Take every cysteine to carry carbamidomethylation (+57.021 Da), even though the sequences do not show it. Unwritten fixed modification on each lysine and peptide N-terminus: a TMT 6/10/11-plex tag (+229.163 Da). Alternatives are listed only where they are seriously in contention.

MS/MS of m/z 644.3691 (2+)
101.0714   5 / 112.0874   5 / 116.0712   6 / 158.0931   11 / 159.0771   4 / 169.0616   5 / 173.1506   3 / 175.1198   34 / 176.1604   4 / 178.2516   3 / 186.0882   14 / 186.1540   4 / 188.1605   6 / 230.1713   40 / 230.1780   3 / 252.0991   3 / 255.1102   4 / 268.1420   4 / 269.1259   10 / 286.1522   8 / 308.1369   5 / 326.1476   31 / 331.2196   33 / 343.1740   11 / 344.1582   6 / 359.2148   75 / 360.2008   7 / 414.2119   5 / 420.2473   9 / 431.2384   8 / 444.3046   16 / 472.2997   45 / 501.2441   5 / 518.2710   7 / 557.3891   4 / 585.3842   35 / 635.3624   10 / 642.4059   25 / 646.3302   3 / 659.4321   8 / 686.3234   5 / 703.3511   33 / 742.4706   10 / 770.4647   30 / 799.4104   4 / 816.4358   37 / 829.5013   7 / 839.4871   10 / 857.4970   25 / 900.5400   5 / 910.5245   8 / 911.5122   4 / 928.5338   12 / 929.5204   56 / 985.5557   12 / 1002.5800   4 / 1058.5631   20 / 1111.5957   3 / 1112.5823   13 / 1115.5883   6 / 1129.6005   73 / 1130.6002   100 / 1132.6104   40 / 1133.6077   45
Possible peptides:
1. EILGQSAGQR, almost certain, 99%
Modified residues: only the fixed ones; Precursor error: +7.1 ppm; Explained intensity: 62%; Backbone bonds with an ion: 9 of 9; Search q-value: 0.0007; Protein match: UDP-N-acetylglucosamine 2-epimerase (non-hydrolyzing) (Dhaf_4822, B8FZ65); Residues: 196-205; Protein's organism: Desulfitobacterium hafniense; Measured neutral mass: 1286.724 Da; Order taken from the database: none
Annotation: 175.12 is y1 | 360.20 is y3 | 431.24 is y4 | 518.27 is y5 | 646.33 is y6 | 703.35 is y7 | 816.44 is y8 | 929.52 is y9 | 359.21 is b1 | 472.30 is b2 | 585.38 is b3 | 642.41 is b4 | 770.46 is b5 | 857.50 is b6 | 928.53 is b7 | 985.56 is b8 | 158.09 is y1-NH3 | 286.15 is y2-NH3 | 343.17 is y3-NH3 | 414.21 is y4-NH3 | 501.24 is y5-NH3 | 686.32 is y7-NH3 | 799.41 is y8-NH3 | 839.49 is b6-H2O | 910.52 is b7-H2O | 911.51 is b7-NH3 | 331.22 is a1 | 444.30 is a2 | 557.39 is a3 | 742.47 is a5 | 829.50 is a6 | 900.54 is a7 | 635.36 is p-H2O²⁺ | 159.08 is internal SA | 186.09 is internal GQ | 344.16 is internal GQSA | 101.07 is Imm-Q | 112.09 is Imm-R-NH3 | 230.17 is cleaved tag

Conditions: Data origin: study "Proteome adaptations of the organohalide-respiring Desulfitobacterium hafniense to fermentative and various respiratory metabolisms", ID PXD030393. The material is from Desulfitobacterium hafniense DCB-2. Conditions of this sample: strain: DCB-2; material: cells; extract: OFF-Gel peptide fraction; fraction: 08. Digestion enzyme: trypsin. Acquisition details: instrument Orbitrap Fusion Lumos, fragmentation HCD.